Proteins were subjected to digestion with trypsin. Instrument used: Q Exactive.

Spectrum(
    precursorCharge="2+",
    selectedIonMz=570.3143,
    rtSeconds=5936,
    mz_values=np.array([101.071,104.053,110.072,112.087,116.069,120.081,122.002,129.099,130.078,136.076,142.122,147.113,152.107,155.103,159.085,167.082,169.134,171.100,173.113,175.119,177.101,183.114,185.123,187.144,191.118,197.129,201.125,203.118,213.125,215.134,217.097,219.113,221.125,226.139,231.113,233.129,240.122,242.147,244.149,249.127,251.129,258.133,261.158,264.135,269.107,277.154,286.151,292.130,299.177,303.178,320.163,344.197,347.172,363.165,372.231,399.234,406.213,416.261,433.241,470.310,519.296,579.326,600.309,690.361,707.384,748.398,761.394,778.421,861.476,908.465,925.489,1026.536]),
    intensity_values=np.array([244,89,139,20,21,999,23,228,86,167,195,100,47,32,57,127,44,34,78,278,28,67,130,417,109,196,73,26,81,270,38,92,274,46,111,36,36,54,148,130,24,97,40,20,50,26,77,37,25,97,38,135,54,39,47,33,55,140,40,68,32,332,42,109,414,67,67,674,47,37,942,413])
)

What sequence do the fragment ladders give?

Precursor m/z 570.3143, charge 2+, neutral mass 1138.614 Da.

y series, read from the C-terminus, starting from water plus a proton (19.018):
y1 175.119: +156.101 = R
y2 303.178: +128.059 = Q
y3 416.261: +113.083 = L/I
y4 579.326: +163.065 = Y
y5 707.384: +128.058 = Q
y6 778.421: +71.037 = A
y7 925.489: +147.068 = F
y8 1026.536: +101.047 = T
From the last y ion up to MH+: 113.09 = L/I

Sequence matched: ITFAQYLQR (theoretical mass 1138.613 Da). The steps do not tell L from I, so the letters chosen there are not shown by the ladders.

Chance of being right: 99%
Labelled peaks: y1 175.12, y2 303.18, y3 416.26, y4 579.33, y5 707.38, y6 778.42, y7 925.49, y8 1026.54, b4 433.24, y2-NH3 286.15, y3-NH3 399.23, y5-NH3 690.36, y6-NH3 761.39, y7-NH3 908.47, b2-H2O 197.13, b3-H2O 344.20, a2 187.14, internal-FA-CO 191.12, internal-FA 219.11, internal-QY-CO 264.14, internal-YL 277.15, internal-QY 292.13, internal-TFA 320.16, internal-FAQ 347.17, internal-AQY 363.17, immonium Q 101.07, immonium R-NH3 112.09, immonium F 120.08, immonium Y 136.08